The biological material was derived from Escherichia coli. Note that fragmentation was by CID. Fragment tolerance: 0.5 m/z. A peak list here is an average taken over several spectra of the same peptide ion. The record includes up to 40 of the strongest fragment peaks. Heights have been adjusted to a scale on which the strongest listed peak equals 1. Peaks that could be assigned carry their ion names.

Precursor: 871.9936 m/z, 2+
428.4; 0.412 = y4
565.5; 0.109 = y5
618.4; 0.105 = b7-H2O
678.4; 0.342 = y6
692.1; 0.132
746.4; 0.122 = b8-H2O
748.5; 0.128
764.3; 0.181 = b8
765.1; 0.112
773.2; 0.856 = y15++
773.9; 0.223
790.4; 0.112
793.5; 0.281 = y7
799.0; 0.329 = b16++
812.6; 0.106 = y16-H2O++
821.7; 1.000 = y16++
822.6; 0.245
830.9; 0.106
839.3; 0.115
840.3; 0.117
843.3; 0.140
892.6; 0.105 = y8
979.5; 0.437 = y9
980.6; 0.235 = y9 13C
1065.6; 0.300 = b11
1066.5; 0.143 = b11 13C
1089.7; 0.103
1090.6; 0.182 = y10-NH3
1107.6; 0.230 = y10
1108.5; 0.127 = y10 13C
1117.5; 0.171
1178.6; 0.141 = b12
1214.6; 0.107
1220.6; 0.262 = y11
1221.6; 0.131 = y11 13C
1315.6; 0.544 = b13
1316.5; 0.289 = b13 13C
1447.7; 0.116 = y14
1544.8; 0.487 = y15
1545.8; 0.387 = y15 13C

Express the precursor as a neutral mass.
1741.973 Da, where the mass equals 2 times (m/z − 1.00728).

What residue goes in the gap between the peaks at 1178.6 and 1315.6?
The gap is 137.0, which matches histidine (H), residue mass 137.1.

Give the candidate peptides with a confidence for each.
* TPPGGLLQSVDLHPAIK [99%]

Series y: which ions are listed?
y4, y5, y6, y7, y8, y9, y10, y11, y14, y15 and y16.

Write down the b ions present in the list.
b8, b11, b12, b13 and b16.